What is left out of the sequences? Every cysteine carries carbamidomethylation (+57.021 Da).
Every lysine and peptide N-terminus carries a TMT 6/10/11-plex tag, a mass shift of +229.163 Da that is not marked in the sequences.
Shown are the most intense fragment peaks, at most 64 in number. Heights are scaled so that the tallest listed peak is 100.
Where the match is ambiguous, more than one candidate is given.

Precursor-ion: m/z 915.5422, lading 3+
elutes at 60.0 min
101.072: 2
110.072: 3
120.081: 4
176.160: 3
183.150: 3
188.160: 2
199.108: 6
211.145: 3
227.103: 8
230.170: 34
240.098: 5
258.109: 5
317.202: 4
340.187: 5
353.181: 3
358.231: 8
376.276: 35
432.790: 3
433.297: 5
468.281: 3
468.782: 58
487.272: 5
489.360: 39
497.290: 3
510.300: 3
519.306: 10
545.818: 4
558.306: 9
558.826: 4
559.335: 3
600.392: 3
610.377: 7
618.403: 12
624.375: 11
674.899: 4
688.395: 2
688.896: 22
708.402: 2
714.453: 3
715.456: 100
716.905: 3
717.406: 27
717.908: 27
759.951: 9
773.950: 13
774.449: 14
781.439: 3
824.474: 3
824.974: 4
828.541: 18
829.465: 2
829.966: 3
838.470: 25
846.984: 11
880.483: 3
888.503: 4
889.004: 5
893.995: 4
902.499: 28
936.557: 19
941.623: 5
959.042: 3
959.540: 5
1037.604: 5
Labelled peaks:
mz,ion
101.07,imm(Q)
120.08,imm(F)
183.15,int. PL-CO
199.11,int. TP
211.15,int. PL
227.10,int. PE
230.17,tag ion
240.10,int. EQ-H2O
258.11,int. EQ
317.20,b1
340.19,int. PLE
358.23,y4++
376.28,y1
468.78,b4++
489.36,y2
510.30,b5-H2O++
519.31,b5++
558.83,b6-H2O++
600.39,y3-H2O
618.40,y3
624.38,b7++
688.90,b8++
708.40,b9-H2O++
715.46,y4
717.41,b9++
717.91,b9++ M+1
773.95,b10++
774.45,b10++ M+1
828.54,y5
829.47,b11-H2O++
829.97,b11-H2O++ M+1
838.47,b11++
902.50,b12++
936.56,b4
941.62,y6
959.04,b13++
959.54,b13++ M+1
1037.60,b5
Peptide call: SFKDTPLEGLEQLLPELK, 99%
Mods: only the fixed ones; Matched intensity: 84%; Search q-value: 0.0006; Organism: Mus musculus; Order not shown by the fragments: F2-D4, P6-L7

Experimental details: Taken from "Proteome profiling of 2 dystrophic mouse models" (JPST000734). The sample was obtained from Mus musculus. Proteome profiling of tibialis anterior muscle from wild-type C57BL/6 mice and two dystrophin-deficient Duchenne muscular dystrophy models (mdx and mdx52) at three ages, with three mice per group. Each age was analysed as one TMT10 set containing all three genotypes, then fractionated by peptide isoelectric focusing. Experimental condition: strain: C57BL/6 background; material: tibialis anterior muscle; health: mixed: healthy and Duchenne muscular dystrophy models; time: 16 weeks of age; multiplexed genotypes: wild type, mdx, mdx52 (3 mice each); fraction: IEF fraction 45. Peptides were generated by digestion with trypsin. Fragmentation was carried out by HCD, with Q Exactive as the instrument.